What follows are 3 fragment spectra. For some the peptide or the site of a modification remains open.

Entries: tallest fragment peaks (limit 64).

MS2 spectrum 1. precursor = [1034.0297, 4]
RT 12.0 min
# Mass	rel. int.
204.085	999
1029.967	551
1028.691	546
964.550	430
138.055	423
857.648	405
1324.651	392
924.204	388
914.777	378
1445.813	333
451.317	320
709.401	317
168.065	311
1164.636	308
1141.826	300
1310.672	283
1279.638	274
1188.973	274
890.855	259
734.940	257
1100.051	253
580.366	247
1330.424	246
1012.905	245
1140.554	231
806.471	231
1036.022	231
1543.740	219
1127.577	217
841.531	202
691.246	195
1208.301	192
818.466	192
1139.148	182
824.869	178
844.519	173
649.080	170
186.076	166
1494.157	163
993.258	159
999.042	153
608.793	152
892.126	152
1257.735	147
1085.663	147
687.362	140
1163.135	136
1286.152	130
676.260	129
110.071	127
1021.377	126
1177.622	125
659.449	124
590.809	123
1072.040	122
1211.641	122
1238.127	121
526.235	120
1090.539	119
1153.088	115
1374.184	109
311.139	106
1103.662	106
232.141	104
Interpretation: no reliable match

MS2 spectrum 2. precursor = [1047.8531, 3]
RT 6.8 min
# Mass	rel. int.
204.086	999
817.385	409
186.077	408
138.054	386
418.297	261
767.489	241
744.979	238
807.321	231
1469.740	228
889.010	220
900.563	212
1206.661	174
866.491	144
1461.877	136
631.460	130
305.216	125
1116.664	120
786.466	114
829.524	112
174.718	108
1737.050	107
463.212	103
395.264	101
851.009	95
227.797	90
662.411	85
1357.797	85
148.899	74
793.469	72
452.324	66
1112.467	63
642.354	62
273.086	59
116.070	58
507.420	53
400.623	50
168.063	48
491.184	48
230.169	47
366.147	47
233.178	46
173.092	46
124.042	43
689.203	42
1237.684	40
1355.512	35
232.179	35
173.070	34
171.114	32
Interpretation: (+304.21)-LLNINPNK(+304.21) plus an N-glycan near 1607 Da; its composition is open, taking the precursor as the M+1 isotope peak, 90%
Assigned peaks: y3 +PNK(+304.21) (662.411) | y7 (1116.664) | b1 +(+304.21)-L (418.297) | HexNAc fragment (138.054) | HexNAc-2H2O (168.063) | HexNAc-H2O (186.077) | HexNAc (204.086) | Y0²⁺ (767.489) | Y1 (1737.050) | intact tag (305.216)

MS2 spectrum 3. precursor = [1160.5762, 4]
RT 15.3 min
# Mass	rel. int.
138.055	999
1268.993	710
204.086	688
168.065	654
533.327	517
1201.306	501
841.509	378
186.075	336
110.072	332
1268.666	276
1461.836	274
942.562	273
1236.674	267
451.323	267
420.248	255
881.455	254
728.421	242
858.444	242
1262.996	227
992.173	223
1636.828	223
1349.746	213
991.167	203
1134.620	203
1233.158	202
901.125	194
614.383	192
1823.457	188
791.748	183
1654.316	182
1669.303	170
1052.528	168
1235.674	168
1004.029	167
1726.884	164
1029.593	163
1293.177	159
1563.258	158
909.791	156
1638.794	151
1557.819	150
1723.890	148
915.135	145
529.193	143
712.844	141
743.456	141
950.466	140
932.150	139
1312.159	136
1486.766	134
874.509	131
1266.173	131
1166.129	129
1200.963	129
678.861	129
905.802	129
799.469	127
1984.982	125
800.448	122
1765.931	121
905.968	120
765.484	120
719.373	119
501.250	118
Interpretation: (+304.21)-DLPIMFDVLIHDPSHFLN(+1038.38)YSTINYK(+304.21), 90%
Assigned peaks: y1 +K(+304.21) (451.323) | y2 +Y (614.383) | y3 +N (728.421) | y4 +I (841.509) | y5 +T (942.562) | y6 +S (1029.593) | y18²⁺ (1233.158) | y20³⁺ +FD (909.791) | y22³⁺ +IM (991.167) | b1 +(+304.21)-D (420.248) | b2 +L (533.327) | b4 +PI (743.456) | b5 +M (874.509) | b8 +FDV (1235.674) | b10 +LI (1461.836) | y14-H2O (1984.982) | HexNAc fragment (138.055) | HexNAc-2H2O (168.065) | HexNAc-H2O (186.075) | HexNAc (204.086) | Y0³⁺ (1200.963) | Y1³⁺ (1268.666) | immonium H (110.072) | Y0³⁺ iso1 (1201.306) | Y1³⁺ iso1 (1268.993)

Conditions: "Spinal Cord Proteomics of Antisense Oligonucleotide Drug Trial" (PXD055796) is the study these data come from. Biological source: Homo sapiens. Recorded for this sample: run type: fraction series; material: spinal cord tissue; extract: high-pH reversed-phase peptide fraction; fraction: 25. Protein digestion was performed with trypsin. Acquisition: HCD on Orbitrap Astral.